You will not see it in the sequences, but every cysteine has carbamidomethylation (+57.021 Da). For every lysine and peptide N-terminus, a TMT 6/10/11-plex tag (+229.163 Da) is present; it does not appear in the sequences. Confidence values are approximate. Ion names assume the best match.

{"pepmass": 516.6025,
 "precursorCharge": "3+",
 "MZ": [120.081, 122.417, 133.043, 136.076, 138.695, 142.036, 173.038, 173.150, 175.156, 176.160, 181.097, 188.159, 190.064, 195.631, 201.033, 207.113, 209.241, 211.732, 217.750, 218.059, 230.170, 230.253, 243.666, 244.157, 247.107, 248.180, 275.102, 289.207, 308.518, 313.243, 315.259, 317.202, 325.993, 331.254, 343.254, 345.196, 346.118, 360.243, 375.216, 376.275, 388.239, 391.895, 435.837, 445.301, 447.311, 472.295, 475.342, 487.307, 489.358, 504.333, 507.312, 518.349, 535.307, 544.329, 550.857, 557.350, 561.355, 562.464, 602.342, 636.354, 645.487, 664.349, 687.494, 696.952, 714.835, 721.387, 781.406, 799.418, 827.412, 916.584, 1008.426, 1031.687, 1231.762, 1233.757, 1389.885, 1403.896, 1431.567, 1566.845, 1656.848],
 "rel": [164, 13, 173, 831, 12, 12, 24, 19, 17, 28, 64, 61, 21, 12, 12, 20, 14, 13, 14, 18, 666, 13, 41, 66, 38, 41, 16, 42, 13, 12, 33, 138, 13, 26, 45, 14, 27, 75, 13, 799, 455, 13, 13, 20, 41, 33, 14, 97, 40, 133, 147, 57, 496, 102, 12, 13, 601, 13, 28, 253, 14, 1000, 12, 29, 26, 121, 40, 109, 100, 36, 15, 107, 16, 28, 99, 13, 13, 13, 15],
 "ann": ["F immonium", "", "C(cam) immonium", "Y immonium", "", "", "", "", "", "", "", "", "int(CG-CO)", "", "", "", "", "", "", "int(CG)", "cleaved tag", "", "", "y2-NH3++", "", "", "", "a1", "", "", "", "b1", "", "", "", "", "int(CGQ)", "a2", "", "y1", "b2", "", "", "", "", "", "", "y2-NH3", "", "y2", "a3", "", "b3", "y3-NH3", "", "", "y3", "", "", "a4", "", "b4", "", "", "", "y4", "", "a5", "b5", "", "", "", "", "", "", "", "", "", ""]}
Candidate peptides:
  SAFEYCGQK 0.99
Chemical formula: C63[13C]8H108N14[15N]2O20S | Theoretical neutral mass: 1546.7856 Da | Error: +0.1 ppm | Explained intensity: 82% | Backbone bonds with an ion: 8 of 8 | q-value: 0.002 | Neutral mass: 1546.786 Da | Order not fixed by the main ion series: none

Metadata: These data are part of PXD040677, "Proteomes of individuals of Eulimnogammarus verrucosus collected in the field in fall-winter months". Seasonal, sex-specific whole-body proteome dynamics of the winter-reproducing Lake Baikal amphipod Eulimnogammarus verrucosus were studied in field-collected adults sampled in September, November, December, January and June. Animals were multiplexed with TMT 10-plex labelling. Sample details: organism: Eulimnogammarus verrucosus; material: whole body; setting: lake littoral, field collected. Proteins were cut into peptides with trypsin. What were the spectra measured on? Q Exactive HF. Multiply charged fragments may be listed at their singly charged m/z, since the data were charge-deconvoluted.